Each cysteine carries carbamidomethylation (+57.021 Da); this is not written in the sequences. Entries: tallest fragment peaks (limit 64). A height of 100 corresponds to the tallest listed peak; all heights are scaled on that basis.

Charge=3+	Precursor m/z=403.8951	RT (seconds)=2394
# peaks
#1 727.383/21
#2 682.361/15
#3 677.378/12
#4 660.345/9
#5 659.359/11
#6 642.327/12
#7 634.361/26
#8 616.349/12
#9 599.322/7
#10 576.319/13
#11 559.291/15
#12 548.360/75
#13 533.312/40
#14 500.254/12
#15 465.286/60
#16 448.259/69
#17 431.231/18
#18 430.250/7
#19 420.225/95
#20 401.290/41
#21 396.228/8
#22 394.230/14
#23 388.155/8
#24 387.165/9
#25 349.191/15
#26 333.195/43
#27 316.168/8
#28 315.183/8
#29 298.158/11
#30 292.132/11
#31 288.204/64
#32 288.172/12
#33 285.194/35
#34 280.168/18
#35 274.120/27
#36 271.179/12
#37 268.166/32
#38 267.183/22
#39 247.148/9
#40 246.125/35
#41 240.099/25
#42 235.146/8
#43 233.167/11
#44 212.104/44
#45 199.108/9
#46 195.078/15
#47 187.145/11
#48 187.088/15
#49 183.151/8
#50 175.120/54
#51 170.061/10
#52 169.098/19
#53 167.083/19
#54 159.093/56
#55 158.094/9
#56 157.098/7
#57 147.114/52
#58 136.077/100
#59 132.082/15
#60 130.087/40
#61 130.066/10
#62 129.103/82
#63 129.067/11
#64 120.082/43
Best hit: KGVYQTLSWK (prob. 99%)
Mods: none
Chemical formula: C57H88N14O15
Matched intensity: 54%
Bonds covered: 7 of 9
From protein: Inactive Rho GTPase-activating protein 11B (ARHGAP11B, Q3KRB8)
Protein positions: 220-229
Order not shown by the fragments: K1-V3
Peaks accounted for: 129.103 (y1-H2O+), 130.087 (y1-NH3+), 136.077 (immonium Y), 147.114 (y1+), 157.098 (int(GV)), 159.093 (immonium W), 169.098 (b2-NH3+), 246.125 (int(SW-CO)), 267.183 (b3-H2O+), 268.166 (b3-NH3+), 274.120 (int(SW)), 285.194 (b3+), 292.132 (int(YQ)), 315.183 (y2-H2O+), 316.168 (y2-NH3+), 333.195 (y2+), 420.225 (y3+), 430.250 (b4-H2O+), 431.231 (b4-NH3+), 448.259 (b4+), 533.312 (y4+), 559.291 (b5-NH3+), 576.319 (b5+), 616.349 (y5-H2O+), 634.361 (y5+), 659.359 (b6-H2O+), 660.345 (b6-NH3+)

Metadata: The sample material stems from Homo sapiens. Protease for the digest: trypsin. Frag. method: HCD.